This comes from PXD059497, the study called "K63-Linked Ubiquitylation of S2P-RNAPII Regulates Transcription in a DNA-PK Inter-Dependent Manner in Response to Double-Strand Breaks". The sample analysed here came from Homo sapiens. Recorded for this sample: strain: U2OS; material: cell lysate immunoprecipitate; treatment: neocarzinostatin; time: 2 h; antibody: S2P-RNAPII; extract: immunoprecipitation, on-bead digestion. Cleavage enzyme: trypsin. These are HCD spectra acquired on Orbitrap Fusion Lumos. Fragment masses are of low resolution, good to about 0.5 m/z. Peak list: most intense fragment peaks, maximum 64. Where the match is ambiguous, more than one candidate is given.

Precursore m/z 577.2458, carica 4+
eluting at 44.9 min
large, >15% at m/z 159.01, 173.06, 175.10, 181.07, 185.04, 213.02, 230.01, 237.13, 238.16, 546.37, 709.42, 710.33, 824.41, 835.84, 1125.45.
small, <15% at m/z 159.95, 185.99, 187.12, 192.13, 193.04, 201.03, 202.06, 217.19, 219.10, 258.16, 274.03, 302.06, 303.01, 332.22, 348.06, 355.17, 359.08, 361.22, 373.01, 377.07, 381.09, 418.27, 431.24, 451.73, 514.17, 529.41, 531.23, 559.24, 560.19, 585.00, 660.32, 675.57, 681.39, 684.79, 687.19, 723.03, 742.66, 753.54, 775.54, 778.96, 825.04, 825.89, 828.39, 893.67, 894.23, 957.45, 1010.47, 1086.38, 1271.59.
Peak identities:
175.10  y1 +R
361.22  y2 +W
181.07  y2++
546.37  y4 +GK
709.42  y5 +Y
355.17  y5++
824.41  y6 +D
1010.47  y7 +W
1125.45  y8 +D
684.79  y10++ +DK
742.66  y11++ +D
835.84  y12++ +W
681.39  y15+++ +C[Carbamidomethyl]PD
237.13  a2
159.01  Imm-W
710.33  y5 isotope
ID: TYC[Carbamidomethyl]PDWDDKDWDYGKWR, probability 0.99
Mods: carbamidomethylation on C3 | Chemical formula: C105H136N26O32S | Theoretical neutral mass: 2304.9535 Da | Bond coverage: 11 of 16 | From protein: Dual specificity protein kinase CLK1 (CLK1, P49759) | Location: 7-23 | Neutral mass: 2304.954 Da | Stretches of unproven order: T1-Y2, C3-D5, D8-K9, G14-K15